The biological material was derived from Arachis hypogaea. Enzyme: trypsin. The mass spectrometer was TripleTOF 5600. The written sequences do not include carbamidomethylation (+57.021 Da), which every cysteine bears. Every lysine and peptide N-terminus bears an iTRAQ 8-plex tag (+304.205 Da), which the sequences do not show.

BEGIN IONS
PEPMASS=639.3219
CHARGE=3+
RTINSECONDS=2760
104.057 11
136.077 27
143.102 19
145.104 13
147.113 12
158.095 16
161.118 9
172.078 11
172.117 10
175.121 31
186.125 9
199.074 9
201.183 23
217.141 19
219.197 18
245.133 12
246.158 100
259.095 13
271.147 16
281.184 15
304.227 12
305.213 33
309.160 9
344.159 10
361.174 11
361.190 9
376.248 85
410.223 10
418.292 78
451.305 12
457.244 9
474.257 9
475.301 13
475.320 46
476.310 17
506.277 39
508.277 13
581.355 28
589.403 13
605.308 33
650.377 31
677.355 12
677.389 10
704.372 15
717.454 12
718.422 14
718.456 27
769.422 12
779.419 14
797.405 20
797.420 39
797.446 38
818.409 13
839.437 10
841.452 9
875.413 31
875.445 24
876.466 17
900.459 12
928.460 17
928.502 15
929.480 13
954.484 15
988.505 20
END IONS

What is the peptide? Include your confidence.
1. IYSEMIGNVMIDAR [almost certain, 99%]

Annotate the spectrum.
  246.158 y2+
  418.292 b1+
  797.446 b4+
  305.213 tag ion
  605.308 y5+
  175.121 y1+
  650.377 b3-H2O+
  581.355 b2+
  136.077 imm(Y)
  875.445 y8+
  988.505 y9+
  928.460 b5+
  158.095 y1-NH3+
  704.372 y6+
  779.419 b4-H2O+
  818.409 y7+
  344.159 y3-NH3+
  457.244 y4-NH3+
  361.190 y3+

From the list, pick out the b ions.
b1, b2, b4 and b5.

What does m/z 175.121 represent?
Peak m/z 175.121 -> y1+: the last residue (R), charge 1+.

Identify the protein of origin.
Phosphofructokinase domain-containing protein (Ahy_B01g056073, A0A445AXV1), residues 250 to 263 (other genes whose proteins hold it: 1).